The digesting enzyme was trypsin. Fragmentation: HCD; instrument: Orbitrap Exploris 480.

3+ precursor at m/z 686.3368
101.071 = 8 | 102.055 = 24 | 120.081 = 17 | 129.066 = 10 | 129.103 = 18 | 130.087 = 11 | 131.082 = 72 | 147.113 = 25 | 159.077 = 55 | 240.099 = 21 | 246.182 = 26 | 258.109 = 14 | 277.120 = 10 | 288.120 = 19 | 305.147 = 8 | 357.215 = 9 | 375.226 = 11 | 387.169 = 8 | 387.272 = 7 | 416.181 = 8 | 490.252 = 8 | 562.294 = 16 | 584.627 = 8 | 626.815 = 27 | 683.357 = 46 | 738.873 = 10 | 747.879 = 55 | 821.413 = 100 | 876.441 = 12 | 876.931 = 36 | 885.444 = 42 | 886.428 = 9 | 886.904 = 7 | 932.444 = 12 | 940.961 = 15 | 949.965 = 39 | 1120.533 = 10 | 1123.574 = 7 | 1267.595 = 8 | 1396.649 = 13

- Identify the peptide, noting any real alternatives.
  SAEQFELESNRLYDEVK
Match probability: 99%

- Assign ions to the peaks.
  y(1) +K 147.113, y(2) +V 246.182, y(3) +E 375.226, y(4) +D 490.252, y(9) 1123.574, y(9)^2 562.294, y(10)^2 +E 626.815, y(11)^2 +L 683.357, y(12)^2 +E 747.879, y(13)^2 +F 821.413, y(14)^2 +Q 885.444, y(15)^2 +E 949.965, b(2) +SA 159.077, b(3) +E 288.120, b(4) +Q 416.181, y(1)-18 129.103, y(1)-17 130.087, y(3)-18 357.215, y(12)-18^2 738.873, y(14)-18^2 876.441, y(14)-17^2 876.931, y(15)-18^2 940.961, a(2) 131.082, EQ-18 internal 240.099, EQ internal 258.109, FE internal 277.120, Q immonium 101.071, E immonium 102.055, F immonium 120.081